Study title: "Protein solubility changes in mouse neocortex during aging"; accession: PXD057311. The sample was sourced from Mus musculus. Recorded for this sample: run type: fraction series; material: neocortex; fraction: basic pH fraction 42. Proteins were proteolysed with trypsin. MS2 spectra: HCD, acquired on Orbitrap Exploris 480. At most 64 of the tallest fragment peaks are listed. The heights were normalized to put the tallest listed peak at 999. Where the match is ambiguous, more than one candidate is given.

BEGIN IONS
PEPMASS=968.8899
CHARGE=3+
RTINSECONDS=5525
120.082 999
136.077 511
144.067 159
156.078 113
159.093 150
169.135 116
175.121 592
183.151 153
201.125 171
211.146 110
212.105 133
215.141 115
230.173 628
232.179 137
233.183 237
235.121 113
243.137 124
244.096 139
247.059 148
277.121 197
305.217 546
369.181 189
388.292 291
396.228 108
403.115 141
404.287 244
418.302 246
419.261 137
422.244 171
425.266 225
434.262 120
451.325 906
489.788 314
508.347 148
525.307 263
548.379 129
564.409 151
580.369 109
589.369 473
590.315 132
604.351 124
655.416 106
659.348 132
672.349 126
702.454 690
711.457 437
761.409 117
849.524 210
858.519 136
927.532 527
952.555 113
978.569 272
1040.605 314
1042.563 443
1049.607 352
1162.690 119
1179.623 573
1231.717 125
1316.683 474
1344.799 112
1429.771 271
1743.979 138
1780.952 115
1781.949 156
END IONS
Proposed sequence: (+304.21)-NAVLFEAISLIIHHDSEPNLLVR (prob. 99%)
PTMs: a TMTpro tag on the N-terminus; Calculated monoisotopic mass: 2903.6194 Da; Bonds covered: 14 of 22; Taxon: Mus musculus
What each peak is: 175.121 [y(1)]; 711.457 [y(6)]; 927.532 [y(8)]; 1042.563 [y(9)]; 1179.623 [y(10)]; 590.315 [y(10) 2+]; 1316.683 [y(11)]; 1429.771 [y(12)]; 419.261 [b(1)]; 589.369 [b(3)]; 702.454 [b(4)]; 849.524 [b(5)]; 978.569 [b(6)]; 1049.607 [b(7)]; 1162.690 [b(8)]; 1231.717 [b(9)-H2O]; 1344.799 [b(10)-H2O]; 201.125 [IS internal]; 212.105 [PN internal]; 277.121 [FE internal]; 120.082 [immonium F]; 305.217 [intact tag]